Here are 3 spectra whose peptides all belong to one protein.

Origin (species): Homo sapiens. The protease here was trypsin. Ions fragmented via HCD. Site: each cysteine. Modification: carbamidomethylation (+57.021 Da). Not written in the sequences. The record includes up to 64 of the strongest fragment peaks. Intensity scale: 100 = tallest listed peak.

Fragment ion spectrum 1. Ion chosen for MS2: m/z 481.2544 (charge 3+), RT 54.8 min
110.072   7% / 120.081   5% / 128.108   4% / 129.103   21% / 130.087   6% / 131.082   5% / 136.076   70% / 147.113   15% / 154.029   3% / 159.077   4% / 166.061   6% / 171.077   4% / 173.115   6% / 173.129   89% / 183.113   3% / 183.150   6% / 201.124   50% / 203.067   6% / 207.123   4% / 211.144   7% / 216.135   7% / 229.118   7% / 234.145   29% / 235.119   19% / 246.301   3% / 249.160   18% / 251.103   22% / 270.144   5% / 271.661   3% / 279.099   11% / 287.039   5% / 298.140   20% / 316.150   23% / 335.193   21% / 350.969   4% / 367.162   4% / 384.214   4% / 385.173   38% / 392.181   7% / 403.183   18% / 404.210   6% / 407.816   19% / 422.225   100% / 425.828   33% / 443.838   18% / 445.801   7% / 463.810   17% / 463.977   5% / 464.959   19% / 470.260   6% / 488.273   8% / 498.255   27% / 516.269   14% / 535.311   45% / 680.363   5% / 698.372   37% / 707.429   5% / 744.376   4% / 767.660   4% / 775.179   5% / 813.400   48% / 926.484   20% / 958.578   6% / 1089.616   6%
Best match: SIN(+0.98)SILDYISTSK (confidence 99%)
Peaks accounted for:
147.113 → y(1)
234.145 → y(2)
335.193 → y(3)
422.225 → y(4)
535.311 → y(5)
698.372 → y(6)
813.400 → y(7)
926.484 → y(8)
201.124 → b(2)
316.150 → b(3)
403.183 → b(4)
516.269 → b(5)
744.376 → b(7)
129.103 → y(1)-H2O
130.087 → y(1)-NH3
216.135 → y(2)-H2O
404.210 → y(4)-H2O
680.363 → y(6)-H2O
183.113 → b(2)-H2O
298.140 → b(3)-H2O
385.173 → b(4)-H2O
498.255 → b(5)-H2O
173.129 → a(2)
488.273 → a(5)
203.067 → int N(+0.98)S
229.118 → int IN(+0.98)
251.103 → int DY-CO
279.099 → int DY
392.181 → int LDY
136.076 → imm Y

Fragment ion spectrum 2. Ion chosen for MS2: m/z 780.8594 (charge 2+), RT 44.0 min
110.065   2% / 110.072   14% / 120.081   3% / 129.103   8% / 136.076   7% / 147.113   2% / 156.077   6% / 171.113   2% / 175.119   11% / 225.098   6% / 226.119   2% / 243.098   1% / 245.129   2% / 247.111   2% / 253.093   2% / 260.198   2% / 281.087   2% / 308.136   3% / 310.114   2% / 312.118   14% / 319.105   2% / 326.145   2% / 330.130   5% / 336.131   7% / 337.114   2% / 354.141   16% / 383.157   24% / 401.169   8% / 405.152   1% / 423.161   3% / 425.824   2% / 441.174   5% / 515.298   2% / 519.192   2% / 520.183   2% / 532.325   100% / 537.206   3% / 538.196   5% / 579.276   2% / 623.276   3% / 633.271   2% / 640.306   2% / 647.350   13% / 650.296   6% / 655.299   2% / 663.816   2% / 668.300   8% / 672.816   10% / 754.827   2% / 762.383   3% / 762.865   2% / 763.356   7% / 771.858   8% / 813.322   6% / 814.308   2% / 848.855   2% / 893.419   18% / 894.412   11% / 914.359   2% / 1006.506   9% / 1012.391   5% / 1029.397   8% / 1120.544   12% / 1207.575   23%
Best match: TN(+0.98)HSNIMDDPFIR (confidence 99%)
Peaks accounted for:
175.119 → y(1)
532.325 → y(4)
647.350 → y(5)
762.383 → y(6)
893.419 → y(7)
1006.506 → y(8)
1120.544 → y(9)
1207.575 → y(10)
672.816 → y(11)++
354.141 → b(3)
441.174 → b(4)
668.300 → b(6)
914.359 → b(8)
1029.397 → b(9)
515.298 → y(4)-NH3
663.816 → y(11)-H2O++
336.131 → b(3)-H2O
337.114 → b(3)-NH3
423.161 → b(4)-H2O
537.206 → b(5)-H2O
538.196 → b(5)-NH3
650.296 → b(6)-H2O
326.145 → a(3)
640.306 → a(6)
771.858 → precursor-H2O++
225.098 → int HS
245.129 → int PF
253.093 → int N(+0.98)H
110.072 → imm H
120.081 → imm F

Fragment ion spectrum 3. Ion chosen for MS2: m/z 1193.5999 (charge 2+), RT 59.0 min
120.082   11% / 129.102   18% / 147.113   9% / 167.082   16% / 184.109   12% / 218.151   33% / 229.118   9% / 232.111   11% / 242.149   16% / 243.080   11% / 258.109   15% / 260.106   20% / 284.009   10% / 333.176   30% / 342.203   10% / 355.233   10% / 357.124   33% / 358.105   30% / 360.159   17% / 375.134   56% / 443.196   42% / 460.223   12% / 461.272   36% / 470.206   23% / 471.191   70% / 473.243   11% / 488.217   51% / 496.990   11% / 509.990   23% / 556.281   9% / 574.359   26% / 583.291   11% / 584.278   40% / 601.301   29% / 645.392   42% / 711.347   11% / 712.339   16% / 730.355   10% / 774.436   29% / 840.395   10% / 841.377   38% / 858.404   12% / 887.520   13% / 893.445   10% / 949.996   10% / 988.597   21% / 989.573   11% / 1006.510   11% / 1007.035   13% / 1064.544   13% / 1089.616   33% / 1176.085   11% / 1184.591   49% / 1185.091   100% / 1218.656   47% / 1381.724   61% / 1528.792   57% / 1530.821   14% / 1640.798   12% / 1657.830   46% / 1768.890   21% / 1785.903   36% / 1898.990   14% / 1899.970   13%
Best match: QMDLLQEFYETTLEALKDAK (confidence 99%)
Peaks accounted for:
147.113 → y(1)
218.151 → y(2)
333.176 → y(3)
461.272 → y(4)
574.359 → y(5)
645.392 → y(6)
774.436 → y(7)
887.520 → y(8)
1089.616 → y(10)
1218.656 → y(11)
1381.724 → y(12)
1528.792 → y(13)
1657.830 → y(14)
1785.903 → y(15)
893.445 → y(15)++
1898.990 → y(16)
949.996 → y(16)++
260.106 → b(2)
375.134 → b(3)
488.217 → b(4)
601.301 → b(5)
858.404 → b(7)
129.102 → y(1)-H2O
1640.798 → y(14)-NH3
243.080 → b(2)-NH3
357.124 → b(3)-H2O
358.105 → b(3)-NH3
470.206 → b(4)-H2O
471.191 → b(4)-NH3
583.291 → b(5)-H2O
584.278 → b(5)-NH3
711.347 → b(6)-H2O
712.339 → b(6)-NH3
840.395 → b(7)-H2O
841.377 → b(7)-NH3
232.111 → a(2)
460.223 → a(4)
1184.591 → precursor-H2O++
1185.091 → precursor-NH3++
229.118 → int DL
242.149 → int LQ
258.109 → int QE
342.203 → int DLL
355.233 → int LLQ
360.159 → int MDL
473.243 → int MDLL
120.082 → imm F

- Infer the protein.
  COP9 signalosome complex subunit 2 (COPS2, P61201).

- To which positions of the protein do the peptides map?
  SINSILDYISTSK (111-123), QMDLLQEFYETTLEALKDAK (124-143), TNHSNIMDDPFIR (332-344).

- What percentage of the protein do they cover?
  10% of the sequence (46 out of 443 residues).